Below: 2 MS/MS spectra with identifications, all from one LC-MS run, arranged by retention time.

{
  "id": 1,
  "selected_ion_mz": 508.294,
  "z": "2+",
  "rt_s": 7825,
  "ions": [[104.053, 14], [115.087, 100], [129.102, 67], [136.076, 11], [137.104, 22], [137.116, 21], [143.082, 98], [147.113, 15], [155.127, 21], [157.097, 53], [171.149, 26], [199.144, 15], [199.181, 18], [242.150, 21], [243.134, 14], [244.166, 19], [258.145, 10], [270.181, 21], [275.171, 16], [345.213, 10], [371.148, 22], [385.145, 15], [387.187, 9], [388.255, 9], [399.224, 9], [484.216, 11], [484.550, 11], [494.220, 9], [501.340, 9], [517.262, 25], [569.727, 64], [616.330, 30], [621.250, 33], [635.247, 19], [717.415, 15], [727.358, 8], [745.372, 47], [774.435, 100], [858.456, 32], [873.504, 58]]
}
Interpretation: [Carbamyl]-VVGSELIQK - firm, 99%
Observed mass: 1014.573 Da | Order not fixed by the main ion series: S4-E5
Interpreted peaks: 115.087 is a1+, 129.102 is y1-H2O+, 143.082 is b1+, 147.113 is y1+, 157.097 is internal-VG, 242.150 is b2+, 243.134 is internal-EL, 258.145 is y2-NH3+, 275.171 is y2+, 387.187 is internal-GSEL, 388.255 is y3+, 501.340 is y4+, 717.415 is y6+, 774.435 is y7+, 873.504 is y8+

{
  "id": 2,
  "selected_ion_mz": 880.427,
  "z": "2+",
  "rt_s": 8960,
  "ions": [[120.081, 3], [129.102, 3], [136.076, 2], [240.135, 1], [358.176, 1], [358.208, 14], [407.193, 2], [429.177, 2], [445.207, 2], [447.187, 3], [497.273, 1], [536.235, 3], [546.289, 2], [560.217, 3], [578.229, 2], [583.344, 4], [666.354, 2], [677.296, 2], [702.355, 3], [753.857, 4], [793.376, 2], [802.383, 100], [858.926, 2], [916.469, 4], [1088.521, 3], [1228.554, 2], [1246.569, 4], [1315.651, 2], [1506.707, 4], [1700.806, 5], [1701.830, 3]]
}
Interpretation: [Carbamyl]-LPPYSAGDGAELSTPGGK - good, 90%
Observed mass: 1758.839 Da | Order not fixed by the main ion series: P3-A6, G7-D8, G9-L12, S13-T14, P15-K18
Interpreted peaks: 129.102 is a1+, 136.076 is imm. Y, 358.176 is internal-PPY, 358.208 is y4+, 445.207 is internal-PPYS, 546.289 is y6+, 753.857 is y16++, 793.376 is y17-H2O++, 802.383 is y17++, 916.469 is y10+, 1088.521 is y12+, 1506.707 is y16+

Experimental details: The sample was obtained from Homo sapiens. Recorded for this sample: material: cells; strain: 143B.TK- and its rho0 derivative (mixed); method: SILAC labelling, Q Exactive; silac mix: rho0 cells versus parental 143B.TK- cells. The proteins underwent trypsin digestion. How were the ions fragmented? By HCD.